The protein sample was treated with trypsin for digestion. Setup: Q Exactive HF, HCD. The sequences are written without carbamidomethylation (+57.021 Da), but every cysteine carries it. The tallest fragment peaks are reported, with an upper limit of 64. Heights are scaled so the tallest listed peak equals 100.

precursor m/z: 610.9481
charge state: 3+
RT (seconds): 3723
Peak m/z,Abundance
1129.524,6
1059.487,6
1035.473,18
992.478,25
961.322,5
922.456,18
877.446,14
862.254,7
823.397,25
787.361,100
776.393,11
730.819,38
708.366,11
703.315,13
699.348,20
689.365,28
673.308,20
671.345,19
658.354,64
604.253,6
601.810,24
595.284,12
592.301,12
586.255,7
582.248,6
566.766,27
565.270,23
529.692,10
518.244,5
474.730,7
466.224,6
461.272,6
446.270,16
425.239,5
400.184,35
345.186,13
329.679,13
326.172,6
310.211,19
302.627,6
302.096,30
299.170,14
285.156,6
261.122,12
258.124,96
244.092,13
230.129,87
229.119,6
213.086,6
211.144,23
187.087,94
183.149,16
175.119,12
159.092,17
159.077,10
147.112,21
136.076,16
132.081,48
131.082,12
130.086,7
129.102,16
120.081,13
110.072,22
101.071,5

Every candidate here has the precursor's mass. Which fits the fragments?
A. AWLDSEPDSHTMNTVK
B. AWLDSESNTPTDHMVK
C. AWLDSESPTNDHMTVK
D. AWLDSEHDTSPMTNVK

D, sequence AWLDSEHDTSPMTNVK. How many b and y ions does each candidate match? 9 for A, 7 for B, 7 for C and 13 for D.

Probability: 0.99
Ions assigned:
147.11  y(1)
461.27  y(4)
689.37  y(6)
345.19  y(6)++
776.39  y(7)
877.45  y(8)
992.48  y(9)
1129.52  y(10)
565.27  y(10)++
673.31  y(12)++
730.82  y(13)++
787.36  y(14)++
258.12  b(2)
129.10  y(1)-H2O
130.09  y(1)-NH3
230.13  a(2)
229.12  int. LD
110.07  imm(H)
159.09  imm(W)
Probable second peptide in the scan: HEHEAVLDQIPDAVTR [z=3] - y(1) 175.12, y(4) 446.27, y(6) 658.35, b(6) 703.32, b(9) 1059.49